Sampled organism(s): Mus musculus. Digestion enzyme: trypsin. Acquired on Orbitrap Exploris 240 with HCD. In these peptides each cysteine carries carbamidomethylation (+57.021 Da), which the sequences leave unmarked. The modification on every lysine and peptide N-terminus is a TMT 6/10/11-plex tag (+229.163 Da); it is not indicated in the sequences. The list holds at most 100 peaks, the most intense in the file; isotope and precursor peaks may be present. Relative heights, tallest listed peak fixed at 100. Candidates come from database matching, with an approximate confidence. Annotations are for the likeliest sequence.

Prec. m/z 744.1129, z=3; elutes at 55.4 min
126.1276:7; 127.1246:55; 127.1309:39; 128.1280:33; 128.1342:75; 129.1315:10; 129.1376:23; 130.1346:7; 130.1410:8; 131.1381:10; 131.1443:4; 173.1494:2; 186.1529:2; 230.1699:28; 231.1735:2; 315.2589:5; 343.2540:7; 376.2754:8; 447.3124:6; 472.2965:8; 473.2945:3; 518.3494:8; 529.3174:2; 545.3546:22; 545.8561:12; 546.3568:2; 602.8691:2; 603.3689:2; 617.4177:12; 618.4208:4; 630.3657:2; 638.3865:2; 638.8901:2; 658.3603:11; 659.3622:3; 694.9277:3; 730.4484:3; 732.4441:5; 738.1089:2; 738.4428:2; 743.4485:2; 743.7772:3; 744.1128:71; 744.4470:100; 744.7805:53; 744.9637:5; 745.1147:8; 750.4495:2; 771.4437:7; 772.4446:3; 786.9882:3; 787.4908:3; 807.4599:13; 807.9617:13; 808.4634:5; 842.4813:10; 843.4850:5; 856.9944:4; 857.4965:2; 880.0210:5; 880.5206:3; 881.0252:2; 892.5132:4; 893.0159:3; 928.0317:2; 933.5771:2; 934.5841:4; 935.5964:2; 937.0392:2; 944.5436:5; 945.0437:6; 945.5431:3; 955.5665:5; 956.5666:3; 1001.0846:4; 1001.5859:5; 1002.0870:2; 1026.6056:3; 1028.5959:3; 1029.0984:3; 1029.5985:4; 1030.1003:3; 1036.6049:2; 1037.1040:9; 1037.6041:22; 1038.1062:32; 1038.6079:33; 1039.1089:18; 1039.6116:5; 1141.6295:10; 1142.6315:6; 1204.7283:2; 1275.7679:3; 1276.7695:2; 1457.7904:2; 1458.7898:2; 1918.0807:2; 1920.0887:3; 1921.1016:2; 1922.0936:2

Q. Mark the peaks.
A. reporter ion at 126.1276, reporter ion at 127.1246, reporter ion at 127.1309, reporter ion at 128.1280, reporter ion at 128.1342, reporter ion at 129.1315, reporter ion at 129.1376, reporter ion at 130.1346, reporter ion at 130.1410, reporter ion at 131.1381, reporter ion at 131.1443, tag ion at 230.1699, tag ion M+1 at 231.1735, a(1) at 315.2589, b(1) at 343.2540, y(1) at 376.2754, y(2) at 447.3124, b(2) at 472.2965, internal-DK at 473.2945, y(3) at 518.3494, b(3) at 529.3174, y(6)(2+) at 545.3546, y(6)(2+) M+1 at 545.8561, y(6)(2+) M+2 at 546.3568, y(7)(2+) at 602.8691, y(7)(2+) M+1 at 603.3689, y(4) at 617.4177, y(4) M+1 at 618.4208, a(4) at 630.3657, y(8)(2+) at 638.3865, y(8)(2+) M+1 at 638.8901, b(4) at 658.3603, b(4) M+1 at 659.3622, y(9)(2+) at 694.9277, y(10)(2+) at 730.4484, y(5) at 732.4441, prec-18(3+) at 738.1089, prec-18(3+) M+1 at 738.4428, a(5) at 743.4485, prec(3+) at 744.1128, prec(3+) M+1 at 744.4470, prec(3+) M+2 at 744.7805, prec(3+) M+3 at 745.1147, b(5) at 771.4437, b(5) M+1 at 772.4446, y(11)(2+) at 786.9882, y(11)(2+) M+1 at 787.4908, b(11)(2+) at 807.4599, b(11)(2+) M+1 at 807.9617, b(11)(2+) M+2 at 808.4634, b(6) at 842.4813, b(6) M+1 at 843.4850, b(12)(2+) at 856.9944, b(12)(2+) M+1 at 857.4965, y(13)(2+) at 880.0210, y(13)(2+) M+1 at 880.5206, y(13)(2+) M+2 at 881.0252, b(13)(2+) at 892.5132, b(13)(2+) M+1 at 893.0159, b(14)(2+) at 928.0317, y(14)(2+) at 944.5436, y(14)(2+) M+1 at 945.0437, y(14)(2+) M+2 at 945.5431, b(7) at 955.5665, b(7) M+1 at 956.5666, b(8) at 1026.6056, b(9) at 1141.6295, b(9) M+1 at 1142.6315, y(7) at 1204.7283, y(8) at 1275.7679, y(8) M+1 at 1276.7695

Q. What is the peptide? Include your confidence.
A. LEGELALADKDVAAK [high, 99%]

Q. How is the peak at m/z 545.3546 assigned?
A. m/z 545.3546 corresponds to y(6)(2+), i.e. the last 6 residues (KDVAAK), charge 2+.

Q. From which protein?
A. AHNAK nucleoprotein 2 (Ahnak2, A0A7N9VR94), residues 649 to 663.

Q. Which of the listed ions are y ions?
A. y1, y2, y3, y4, y5, y6, y7, y8, y9, y10, y11, y13 and y14.